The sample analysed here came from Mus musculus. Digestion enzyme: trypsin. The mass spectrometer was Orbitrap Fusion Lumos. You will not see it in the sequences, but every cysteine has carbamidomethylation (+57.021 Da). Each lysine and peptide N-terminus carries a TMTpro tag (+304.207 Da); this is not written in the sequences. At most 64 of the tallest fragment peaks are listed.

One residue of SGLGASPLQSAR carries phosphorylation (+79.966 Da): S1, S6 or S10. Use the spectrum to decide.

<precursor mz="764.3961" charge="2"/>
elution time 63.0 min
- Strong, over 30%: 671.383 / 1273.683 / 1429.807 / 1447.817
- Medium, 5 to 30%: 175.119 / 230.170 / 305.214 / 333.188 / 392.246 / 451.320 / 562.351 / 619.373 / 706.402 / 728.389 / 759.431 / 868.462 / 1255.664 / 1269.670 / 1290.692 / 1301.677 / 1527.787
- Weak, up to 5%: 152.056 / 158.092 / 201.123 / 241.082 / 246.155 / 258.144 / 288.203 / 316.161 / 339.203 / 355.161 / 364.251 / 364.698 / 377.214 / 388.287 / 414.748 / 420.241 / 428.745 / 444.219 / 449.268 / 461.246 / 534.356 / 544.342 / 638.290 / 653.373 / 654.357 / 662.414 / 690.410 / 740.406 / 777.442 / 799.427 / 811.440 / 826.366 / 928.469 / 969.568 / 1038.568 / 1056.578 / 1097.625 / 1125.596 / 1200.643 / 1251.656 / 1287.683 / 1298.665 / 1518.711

y3 at 333.188, y4 at 461.246 and y6 at 671.383 can be explained by S6 but not by S10. Evidence: b1 at 392.246, b3 at 562.351 and b4 at 619.373. Fits S6. Does not fit S1. The modification is located at S6, i.e. SGLGAS[Phospho]PLQSAR.

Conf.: 0.99
Ions assigned: y1-NH3 = 158.092; y1 = 175.119; y2 = 246.155; whole tag = 305.214; y3-NH3 = 316.161; y3 = 333.188; internal PLQ = 339.203; a1 = 364.251; b1 = 392.246; y4-NH3 = 444.219; b2 = 449.268; y4 = 461.246; a3 = 534.356; b3-H2O = 544.342; b3 = 562.351; b4 = 619.373; y6-H2O = 653.373; y6-NH3 = 654.357; a5 = 662.414; y6 = 671.383; b5 = 690.410; y7-H3PO4 = 740.406; b6-H3PO4 = 759.431; y8-H3PO4 = 811.440; y9-H3PO4 = 868.462; b8-H3PO4 = 969.568; y11-H3PO4 = 1038.568; b9-H3PO4 = 1097.625; p = 1527.787